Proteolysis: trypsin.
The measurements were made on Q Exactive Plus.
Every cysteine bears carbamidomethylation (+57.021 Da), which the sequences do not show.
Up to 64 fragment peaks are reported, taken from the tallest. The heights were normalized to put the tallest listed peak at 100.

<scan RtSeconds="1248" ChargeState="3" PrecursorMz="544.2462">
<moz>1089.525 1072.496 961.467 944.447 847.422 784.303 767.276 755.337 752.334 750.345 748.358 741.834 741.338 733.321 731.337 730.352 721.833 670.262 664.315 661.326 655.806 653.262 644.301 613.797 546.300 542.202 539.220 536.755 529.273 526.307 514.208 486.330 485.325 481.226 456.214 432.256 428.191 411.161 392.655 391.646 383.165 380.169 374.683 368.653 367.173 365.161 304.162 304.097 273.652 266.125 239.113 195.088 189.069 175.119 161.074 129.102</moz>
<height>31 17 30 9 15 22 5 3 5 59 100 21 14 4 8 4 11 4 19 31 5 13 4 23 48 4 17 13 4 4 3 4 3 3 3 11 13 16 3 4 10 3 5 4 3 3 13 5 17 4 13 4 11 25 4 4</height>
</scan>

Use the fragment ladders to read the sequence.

Given a precursor m/z of 544.2462 and a charge of 3+, the neutral mass equals 1629.717 Da.

y ladder as read from the C-terminus, with water plus a proton (19.018) as the base:
y1 175.119: +156.101 = R
y2 304.162: +129.043 = E
y3 432.256: +128.094 = K
y4 546.300: +114.044 = N
y5 661.326: +115.026 = D
y6 748.358: +87.032 = S
y7 847.422: +99.064 = V
y8 961.467: +114.045 = N
y9 1089.525: +128.058 = Q
From the final y ion to the whole peptide (MH+): 541.20 = a gap (residues unknown)

b series, N-terminal end first, starting from the mass of a proton (1.007):
b2 189.069: +188.062 = a mass that would fit G + M, or S + T
b3 304.097: +115.028 = D
b5 542.202: +238.105 = a mass that would fit H + T
b6 670.262: +128.060 = Q
b7 784.303: +114.041 = N

Combined: [188.062]D[238.105]QNVSDNKER. These steps give only the mass of each gap.

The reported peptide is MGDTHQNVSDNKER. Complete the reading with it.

The gap of 188.062 is MG, calculated 188.062.
The gap of 238.105 is TH, calculated 238.107.
Peptide mass: 1629.717 Da (calculated).

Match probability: 0.99
Ion assignments:
a2	161.074
y1	175.119
b2	189.069
int. TH	239.113
int. HQ	266.125
y4(2+)	273.652
b3	304.097
y2	304.162
int. THQ	367.173
y6(2+)	374.683
int. HQN	380.169
b7(2+)	392.655
int. GDTH	411.161
y3	432.256
a5	514.208
y4-NH3	529.273
y9-NH3(2+)	536.755
b5	542.202
y4	546.300
y10(2+)	613.797
y5-NH3	644.301
y11-NH3(2+)	655.806
y5	661.326
y11(2+)	664.315
b6	670.262
y12(2+)	721.833
y6-H2O	730.352
y6-NH3	731.337
y13-H2O(2+)	741.338
y13-NH3(2+)	741.834
y6	748.358
y13(2+)	750.345
b7-NH3	767.276
b7	784.303
y7	847.422
y8-NH3	944.447
y8	961.467
y9-NH3	1072.496
y9	1089.525